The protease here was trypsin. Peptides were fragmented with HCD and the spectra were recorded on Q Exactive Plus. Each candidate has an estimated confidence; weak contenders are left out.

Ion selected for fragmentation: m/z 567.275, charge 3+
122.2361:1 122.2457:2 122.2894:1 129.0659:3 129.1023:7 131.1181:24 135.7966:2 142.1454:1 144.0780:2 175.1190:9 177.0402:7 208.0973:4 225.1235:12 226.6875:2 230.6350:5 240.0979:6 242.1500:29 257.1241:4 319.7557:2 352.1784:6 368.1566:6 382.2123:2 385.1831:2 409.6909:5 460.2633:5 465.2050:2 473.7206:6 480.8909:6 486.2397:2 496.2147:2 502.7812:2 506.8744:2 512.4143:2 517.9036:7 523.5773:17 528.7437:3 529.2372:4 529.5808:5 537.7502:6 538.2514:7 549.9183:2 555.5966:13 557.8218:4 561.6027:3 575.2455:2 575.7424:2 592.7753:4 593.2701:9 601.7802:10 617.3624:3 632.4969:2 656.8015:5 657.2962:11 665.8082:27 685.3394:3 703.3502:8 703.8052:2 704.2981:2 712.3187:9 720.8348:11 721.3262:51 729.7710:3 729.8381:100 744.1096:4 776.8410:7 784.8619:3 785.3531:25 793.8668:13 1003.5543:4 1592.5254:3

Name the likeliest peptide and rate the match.
LQQQQQQDQDRER
Match probability: 99%

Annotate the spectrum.
175.1190,y1
460.2633,y3
230.6350,y3^2
703.3502,y5
352.1784,y5^2
409.6909,y6^2
473.7206,y7^2
537.7502,y8^2
601.7802,y9^2
665.8082,y10^2
729.8381,y11^2
793.8668,y12^2
529.5808,y12^3
242.1500,b2
685.3394,y5-H2O
465.2050,y7-NH3^2
528.7437,y8-H2O^2
529.2372,y8-NH3^2
592.7753,y9-H2O^2
593.2701,y9-NH3^2
656.8015,y10-H2O^2
657.2962,y10-NH3^2
720.8348,y11-H2O^2
721.3262,y11-NH3^2
784.8619,y12-H2O^2
785.3531,y12-NH3^2
225.1235,b2-NH3
561.6027,p-NH3^3
257.1241,internal QQ
385.1831,internal QQQ
538.2514,y8^2 isotope